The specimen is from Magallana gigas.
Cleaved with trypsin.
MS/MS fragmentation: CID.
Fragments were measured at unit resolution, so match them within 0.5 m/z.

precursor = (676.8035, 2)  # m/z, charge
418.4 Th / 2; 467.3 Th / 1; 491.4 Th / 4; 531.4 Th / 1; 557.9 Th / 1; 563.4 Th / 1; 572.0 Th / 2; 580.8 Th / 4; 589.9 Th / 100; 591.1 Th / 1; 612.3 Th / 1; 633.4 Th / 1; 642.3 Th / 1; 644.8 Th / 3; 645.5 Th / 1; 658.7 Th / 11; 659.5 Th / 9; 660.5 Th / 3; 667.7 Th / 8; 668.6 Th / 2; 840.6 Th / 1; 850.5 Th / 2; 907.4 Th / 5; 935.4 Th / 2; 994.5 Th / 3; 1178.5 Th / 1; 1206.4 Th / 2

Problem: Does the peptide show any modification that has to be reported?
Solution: Yes, it has oxidation on M8.

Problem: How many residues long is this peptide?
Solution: It contains 14 residues.

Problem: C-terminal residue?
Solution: K, lysine.

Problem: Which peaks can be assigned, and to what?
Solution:
531.4: y5
580.8: y12-H2O 2+
589.9: y12 2+
667.7: precursor-H2O 2+
850.5: y8
935.4: b10
994.5: y10
1206.4: b13

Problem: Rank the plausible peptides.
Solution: SSPSSGGM(+15.99)DIEAAK
ID confidence: 99%

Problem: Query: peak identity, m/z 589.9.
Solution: The ion observed at m/z 589.9 is y12 2+. It represents the last 12 residues (PSSGGMDIEAAK), charge 2+.

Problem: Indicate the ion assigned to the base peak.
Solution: That peak, m/z 589.9, is y12 2+: the last 12 residues (PSSGGMDIEAAK), charge 2+.

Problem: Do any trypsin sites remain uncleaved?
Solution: No missed sites.

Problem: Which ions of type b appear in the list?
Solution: b10 and b13.